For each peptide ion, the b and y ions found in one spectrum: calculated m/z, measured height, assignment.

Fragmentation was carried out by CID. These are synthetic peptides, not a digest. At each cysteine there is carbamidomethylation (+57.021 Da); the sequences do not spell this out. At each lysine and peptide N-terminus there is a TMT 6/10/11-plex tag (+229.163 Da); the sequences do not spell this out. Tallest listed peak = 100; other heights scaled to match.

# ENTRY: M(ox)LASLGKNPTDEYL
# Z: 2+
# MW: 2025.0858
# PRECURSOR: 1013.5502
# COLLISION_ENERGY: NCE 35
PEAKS
productMz = 377.206; int = 3; ann = b1
productMz = 490.290; int = 3; ann = b2
productMz = 561.327; int = 4; ann = b3
productMz = 588.365; int = 3; ann = b7++
productMz = 645.386; int = 12; ann = b8++
productMz = 648.359; int = 4; ann = b4
productMz = 733.390; int = 1; ann = y11++
productMz = 737.335; int = 10; ann = y6
productMz = 744.436; int = 4; ann = b10++
productMz = 761.443; int = 10; ann = b5
productMz = 801.950; int = 100; ann = b11++
productMz = 818.464; int = 1; ann = b6
productMz = 825.451; int = 3; ann = y13++
productMz = 851.378; int = 4; ann = y7
productMz = 866.471; int = 26; ann = b12++
productMz = 948.003; int = 32; ann = b13++
productMz = 1175.722; int = 7; ann = b7
productMz = 1208.636; int = 6; ann = y8
productMz = 1265.657; int = 25; ann = y9
productMz = 1289.765; int = 10; ann = b8
productMz = 1378.742; int = 7; ann = y10
productMz = 1465.774; int = 13; ann = y11
productMz = 1536.811; int = 9; ann = y12
productMz = 1649.895; int = 6; ann = y13

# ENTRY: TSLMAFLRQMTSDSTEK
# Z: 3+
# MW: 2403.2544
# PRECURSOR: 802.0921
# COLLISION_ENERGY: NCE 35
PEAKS
productMz = 331.218; int = 4; ann = b1
productMz = 376.276; int = 15; ann = y1
productMz = 418.250; int = 4; ann = b2
productMz = 505.318; int = 6; ann = y2
productMz = 531.334; int = 7; ann = b3
productMz = 564.276; int = 1; ann = y8++
productMz = 575.336; int = 12; ann = b8++
productMz = 606.366; int = 9; ann = y3
productMz = 628.306; int = 2; ann = y9++
productMz = 639.366; int = 6; ann = b9++
productMz = 662.374; int = 9; ann = b4
productMz = 693.398; int = 61; ann = y4
productMz = 704.886; int = 7; ann = b10++
productMz = 706.356; int = 9; ann = y10++
productMz = 733.412; int = 16; ann = b5
productMz = 755.410; int = 5; ann = b11++
productMz = 762.898; int = 6; ann = y11++
productMz = 808.425; int = 3; ann = y5
productMz = 836.432; int = 3; ann = y12++
productMz = 856.439; int = 100; ann = b13++
productMz = 871.951; int = 9; ann = y13++
productMz = 880.480; int = 13; ann = b6
productMz = 895.457; int = 9; ann = y6
productMz = 899.955; int = 3; ann = b14++
productMz = 937.471; int = 16; ann = y14++
productMz = 950.479; int = 6; ann = b15++
productMz = 993.564; int = 12; ann = b7
productMz = 996.505; int = 11; ann = y7
productMz = 1015.000; int = 22; ann = b16++
productMz = 1037.529; int = 21; ann = y16++
productMz = 1127.545; int = 7; ann = y8
productMz = 1149.665; int = 1; ann = b8
productMz = 1255.604; int = 4; ann = y9
productMz = 1711.871; int = 1; ann = b13

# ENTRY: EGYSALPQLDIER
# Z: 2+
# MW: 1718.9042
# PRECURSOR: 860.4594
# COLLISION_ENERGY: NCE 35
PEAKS
productMz = 304.162; int = 2; ann = y2
productMz = 359.213; int = 16; ann = b1
productMz = 416.234; int = 13; ann = b2
productMz = 417.246; int = 58; ann = y3
productMz = 532.273; int = 9; ann = y4
productMz = 579.298; int = 26; ann = b3
productMz = 645.357; int = 6; ann = y5
productMz = 666.330; int = 34; ann = b4
productMz = 737.367; int = 100; ann = b5
productMz = 773.415; int = 3; ann = y6
productMz = 850.451; int = 84; ann = b6
productMz = 870.468; int = 84; ann = y7
productMz = 947.504; int = 2; ann = b7
productMz = 983.552; int = 31; ann = y8
productMz = 1054.589; int = 26; ann = y9
productMz = 1075.562; int = 14; ann = b8
productMz = 1141.621; int = 42; ann = y10
productMz = 1188.646; int = 11; ann = b9
productMz = 1303.673; int = 66; ann = b10
productMz = 1304.684; int = 42; ann = y11
productMz = 1361.706; int = 39; ann = y12
productMz = 1416.757; int = 5; ann = b11
productMz = 1545.800; int = 22; ann = b12

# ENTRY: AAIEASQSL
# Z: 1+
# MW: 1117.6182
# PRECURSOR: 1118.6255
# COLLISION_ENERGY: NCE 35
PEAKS
productMz = 372.244; int = 22; ann = b2
productMz = 485.328; int = 38; ann = b3
productMz = 614.371; int = 92; ann = b4
productMz = 634.304; int = 1; ann = y6
productMz = 685.408; int = 82; ann = b5
productMz = 747.388; int = 2; ann = y7
productMz = 772.440; int = 62; ann = b6
productMz = 818.425; int = 3; ann = y8
productMz = 900.499; int = 99; ann = b7
productMz = 987.531; int = 100; ann = b8

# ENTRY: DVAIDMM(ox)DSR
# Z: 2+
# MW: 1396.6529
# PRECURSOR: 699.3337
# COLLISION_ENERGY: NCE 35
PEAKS
productMz = 262.151; int = 27; ann = y2
productMz = 328.131; int = 1; ann = y5++
productMz = 345.197; int = 18; ann = b1
productMz = 377.178; int = 5; ann = y3
productMz = 442.186; int = 7; ann = y7++
productMz = 444.266; int = 14; ann = b2
productMz = 477.705; int = 4; ann = y8++
productMz = 515.303; int = 13; ann = b3
productMz = 524.213; int = 3; ann = y4
productMz = 527.239; int = 15; ann = y9++
productMz = 628.387; int = 30; ann = b4
productMz = 655.254; int = 95; ann = y5
productMz = 743.414; int = 100; ann = b5
productMz = 770.281; int = 9; ann = y6
productMz = 874.454; int = 11; ann = b6
productMz = 883.365; int = 7; ann = y7
productMz = 954.402; int = 11; ann = y8
productMz = 1021.490; int = 17; ann = b7
productMz = 1053.470; int = 14; ann = y9
productMz = 1136.516; int = 41; ann = b8
productMz = 1223.549; int = 11; ann = b9

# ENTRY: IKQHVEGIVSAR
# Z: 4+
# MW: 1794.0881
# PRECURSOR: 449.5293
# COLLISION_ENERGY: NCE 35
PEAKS
productMz = 175.119; int = 1; ann = y1
productMz = 216.632; int = 1; ann = y4++
productMz = 246.156; int = 1; ann = y2
productMz = 322.548; int = 22; ann = b4+++
productMz = 323.182; int = 2; ann = y9+++
productMz = 333.188; int = 10; ann = y3
productMz = 350.760; int = 2; ann = b2++
productMz = 355.571; int = 24; ann = b5+++
productMz = 398.585; int = 46; ann = b6+++
productMz = 414.789; int = 15; ann = b3++
productMz = 415.740; int = 9; ann = y8++
productMz = 417.592; int = 31; ann = b7+++
productMz = 432.257; int = 21; ann = y4
productMz = 455.287; int = 3; ann = b8+++
productMz = 483.318; int = 100; ann = b4++
productMz = 484.270; int = 8; ann = y9++
productMz = 488.310; int = 3; ann = b9+++
productMz = 517.320; int = 3; ann = b10+++
productMz = 532.853; int = 8; ann = b5++
productMz = 540.999; int = 2; ann = b11+++
productMz = 545.341; int = 3; ann = y5
productMz = 548.299; int = 2; ann = y10++
productMz = 597.374; int = 4; ann = b6++
productMz = 602.362; int = 22; ann = y6
productMz = 625.885; int = 10; ann = b7++
productMz = 682.427; int = 5; ann = b8++
productMz = 731.405; int = 22; ann = y7
productMz = 731.961; int = 9; ann = b9++

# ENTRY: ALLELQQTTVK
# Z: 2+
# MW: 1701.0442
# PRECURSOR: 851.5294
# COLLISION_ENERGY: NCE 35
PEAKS
productMz = 301.207; int = 45; ann = b1
productMz = 376.276; int = 100; ann = y1
productMz = 414.291; int = 32; ann = b2
productMz = 475.344; int = 23; ann = y2
productMz = 527.375; int = 45; ann = b3
productMz = 576.392; int = 23; ann = y3
productMz = 588.345; int = 9; ann = y8++
productMz = 656.418; int = 77; ann = b4
productMz = 677.440; int = 45; ann = y4
productMz = 701.429; int = 9; ann = y10++
productMz = 769.502; int = 68; ann = b5
productMz = 805.498; int = 59; ann = y5
productMz = 897.561; int = 45; ann = b6
productMz = 933.557; int = 41; ann = y6
productMz = 1025.619; int = 36; ann = b7
productMz = 1046.641; int = 59; ann = y7
productMz = 1126.667; int = 23; ann = b8
productMz = 1175.683; int = 41; ann = y8
productMz = 1227.715; int = 14; ann = b9
productMz = 1288.767; int = 27; ann = y9
productMz = 1326.783; int = 27; ann = b10
productMz = 1401.851; int = 23; ann = y10

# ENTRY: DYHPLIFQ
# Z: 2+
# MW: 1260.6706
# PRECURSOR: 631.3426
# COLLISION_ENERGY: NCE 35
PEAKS
productMz = 294.145; int = 11; ann = y2
productMz = 345.197; int = 4; ann = b1
productMz = 371.690; int = 5; ann = b4++
productMz = 407.229; int = 2; ann = y3
productMz = 428.232; int = 46; ann = b5++
productMz = 484.774; int = 100; ann = b6++
productMz = 508.260; int = 4; ann = b2
productMz = 558.308; int = 34; ann = b7++
productMz = 645.319; int = 33; ann = b3
productMz = 855.456; int = 15; ann = b5
productMz = 917.488; int = 2; ann = y7
productMz = 968.540; int = 21; ann = b6
productMz = 1115.609; int = 2; ann = b7

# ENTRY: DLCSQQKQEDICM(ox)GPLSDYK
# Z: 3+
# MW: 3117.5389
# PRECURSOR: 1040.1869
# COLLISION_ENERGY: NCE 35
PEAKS
productMz = 345.197; int = 6; ann = b1
productMz = 376.276; int = 6; ann = y1
productMz = 539.339; int = 31; ann = y2
productMz = 618.312; int = 3; ann = b3
productMz = 654.366; int = 6; ann = y3
productMz = 659.863; int = 3; ann = b7++
productMz = 723.892; int = 6; ann = b8++
productMz = 741.398; int = 6; ann = y4
productMz = 788.414; int = 12; ann = b9++
productMz = 833.402; int = 9; ann = b5
productMz = 845.927; int = 100; ann = b10++
productMz = 902.469; int = 19; ann = b11++
productMz = 951.535; int = 9; ann = y6
productMz = 961.461; int = 6; ann = b6
productMz = 982.484; int = 16; ann = b12++
productMz = 1008.556; int = 31; ann = y7
productMz = 1056.002; int = 6; ann = b13++
productMz = 1084.513; int = 9; ann = b14++
productMz = 1189.581; int = 9; ann = b16++
productMz = 1251.125; int = 3; ann = y17++
productMz = 1290.611; int = 41; ann = b18++
productMz = 1315.622; int = 6; ann = y9
productMz = 1372.143; int = 3; ann = b19++
productMz = 1387.682; int = 12; ann = y19++
productMz = 1428.706; int = 16; ann = y10
productMz = 1690.847; int = 3; ann = b10

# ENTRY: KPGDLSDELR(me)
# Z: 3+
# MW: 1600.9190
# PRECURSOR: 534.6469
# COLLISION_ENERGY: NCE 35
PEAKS
productMz = 189.135; int = 6; ann = y1
productMz = 294.218; int = 17; ann = b1++
productMz = 302.219; int = 18; ann = y2
productMz = 371.255; int = 2; ann = b3++
productMz = 428.768; int = 100; ann = b4++
productMz = 431.261; int = 20; ann = y3
productMz = 485.310; int = 6; ann = b5++
productMz = 508.256; int = 5; ann = y9++
productMz = 528.826; int = 11; ann = b6++
productMz = 546.288; int = 2; ann = y4
productMz = 586.340; int = 54; ann = b7++
productMz = 587.428; int = 11; ann = b1
productMz = 633.320; int = 5; ann = y5
productMz = 650.861; int = 40; ann = b8++
productMz = 707.403; int = 19; ann = b9++
productMz = 746.404; int = 33; ann = y6
productMz = 861.431; int = 2; ann = y7
productMz = 918.453; int = 2; ann = y8
productMz = 1015.505; int = 16; ann = y9

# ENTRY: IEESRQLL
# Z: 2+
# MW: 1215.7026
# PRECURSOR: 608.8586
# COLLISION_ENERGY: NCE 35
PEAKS
productMz = 245.186; int = 4; ann = y2
productMz = 343.254; int = 24; ann = b1
productMz = 373.245; int = 3; ann = y3
productMz = 422.740; int = 77; ann = b5++
productMz = 472.297; int = 60; ann = b2
productMz = 486.769; int = 39; ann = b6++
productMz = 529.346; int = 62; ann = y4
productMz = 543.311; int = 77; ann = b7++
productMz = 601.339; int = 100; ann = b3
productMz = 616.378; int = 90; ann = y5
productMz = 688.371; int = 17; ann = b4
productMz = 745.420; int = 31; ann = y6
productMz = 844.473; int = 14; ann = b5
productMz = 874.463; int = 43; ann = y7
productMz = 972.531; int = 1; ann = b6

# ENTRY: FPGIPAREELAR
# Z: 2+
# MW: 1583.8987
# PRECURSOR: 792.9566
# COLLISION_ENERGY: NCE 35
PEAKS
productMz = 359.240; int = 42; ann = y3
productMz = 377.239; int = 100; ann = b1
productMz = 474.291; int = 11; ann = b2
productMz = 484.798; int = 3; ann = b7++
productMz = 488.283; int = 44; ann = y4
productMz = 531.313; int = 22; ann = b3
productMz = 549.319; int = 3; ann = b8++
productMz = 556.315; int = 3; ann = y10++
productMz = 604.841; int = 64; ann = y11++
productMz = 613.840; int = 22; ann = b9++
productMz = 617.325; int = 25; ann = y5
productMz = 644.397; int = 56; ann = b4
productMz = 670.382; int = 14; ann = b10++
productMz = 705.901; int = 50; ann = b11++
productMz = 773.426; int = 14; ann = y6
productMz = 812.487; int = 6; ann = b6
productMz = 941.516; int = 36; ann = y8
productMz = 968.588; int = 14; ann = b7
productMz = 1054.600; int = 8; ann = y9
productMz = 1097.630; int = 39; ann = b8
productMz = 1111.622; int = 17; ann = y10
productMz = 1208.675; int = 67; ann = y11
productMz = 1226.673; int = 58; ann = b9
productMz = 1339.757; int = 8; ann = b10
productMz = 1410.794; int = 53; ann = b11

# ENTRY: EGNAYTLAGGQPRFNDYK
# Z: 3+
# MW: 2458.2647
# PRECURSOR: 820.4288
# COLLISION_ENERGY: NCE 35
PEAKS
productMz = 359.213; int = 3; ann = b1
productMz = 376.276; int = 10; ann = y1
productMz = 416.234; int = 3; ann = b2
productMz = 530.277; int = 3; ann = b3
productMz = 539.339; int = 49; ann = y2
productMz = 584.819; int = 6; ann = y7++
productMz = 601.314; int = 4; ann = b4
productMz = 654.366; int = 2; ann = y3
productMz = 677.359; int = 2; ann = y9++
productMz = 705.870; int = 9; ann = y10++
productMz = 741.389; int = 5; ann = y11++
productMz = 764.378; int = 5; ann = b5
productMz = 768.409; int = 7; ann = y4
productMz = 772.905; int = 5; ann = b13++
productMz = 846.439; int = 3; ann = b14++
productMz = 848.454; int = 8; ann = y13++
productMz = 865.425; int = 4; ann = b6
productMz = 903.460; int = 3; ann = b15++
productMz = 915.477; int = 5; ann = y5
productMz = 929.986; int = 6; ann = y14++
productMz = 960.974; int = 100; ann = b16++
productMz = 965.505; int = 2; ann = y15++
productMz = 978.509; int = 4; ann = b7
productMz = 1042.505; int = 6; ann = b17++
productMz = 1049.547; int = 6; ann = b8
productMz = 1051.037; int = 9; ann = y17++
productMz = 1106.568; int = 5; ann = b9
productMz = 1163.589; int = 1; ann = b10
productMz = 1168.631; int = 1; ann = y7
productMz = 1291.648; int = 5; ann = b11
productMz = 1410.733; int = 2; ann = y10
productMz = 1481.770; int = 3; ann = y11